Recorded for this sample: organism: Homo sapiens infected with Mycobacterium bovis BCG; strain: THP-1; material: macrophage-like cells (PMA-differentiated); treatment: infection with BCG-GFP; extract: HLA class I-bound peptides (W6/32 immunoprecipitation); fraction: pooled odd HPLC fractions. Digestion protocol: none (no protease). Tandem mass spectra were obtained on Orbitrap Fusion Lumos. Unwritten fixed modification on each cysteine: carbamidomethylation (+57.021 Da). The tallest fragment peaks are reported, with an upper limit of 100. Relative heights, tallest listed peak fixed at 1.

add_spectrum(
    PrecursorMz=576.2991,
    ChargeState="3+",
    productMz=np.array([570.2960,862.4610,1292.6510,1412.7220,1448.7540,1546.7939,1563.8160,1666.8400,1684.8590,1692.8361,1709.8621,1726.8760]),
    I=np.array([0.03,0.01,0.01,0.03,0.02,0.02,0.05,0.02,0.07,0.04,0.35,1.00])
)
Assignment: KGEHRQERRDRPY (90%)
Chemical formula: C71H115N29O22
Protein match: RNA-binding protein EWS (EWSR1, Q01844)
Residues whose order the peaks leave open: K1-E3, H4-E7, R8-D10, P12-Y13
Ions assigned:
862.4610  y6
1412.7220  y10
1292.6510  b10
1448.7540  b11
570.2960  parent-18(3+)
1726.8760  parent